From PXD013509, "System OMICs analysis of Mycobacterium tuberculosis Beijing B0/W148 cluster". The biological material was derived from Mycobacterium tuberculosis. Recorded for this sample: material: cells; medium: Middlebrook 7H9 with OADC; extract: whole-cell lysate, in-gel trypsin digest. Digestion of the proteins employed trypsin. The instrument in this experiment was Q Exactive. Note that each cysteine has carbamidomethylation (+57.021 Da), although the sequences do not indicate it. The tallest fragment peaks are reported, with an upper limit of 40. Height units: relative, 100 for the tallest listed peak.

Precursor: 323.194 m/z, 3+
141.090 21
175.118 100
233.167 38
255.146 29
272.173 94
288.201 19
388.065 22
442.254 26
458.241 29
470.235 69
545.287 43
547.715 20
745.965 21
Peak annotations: 175.118 is y1 +R, 272.173 is y2 +P, 470.235 is b4, 255.146 is y2-NH3
Likeliest peptide: RTPDLLPR, high, 90%
Monoisotopic mass: 966.5611 Da
Intensity explained: 55%
Bond coverage: 3 of 7
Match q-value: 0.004
Residues the ladder does not order: R1-D4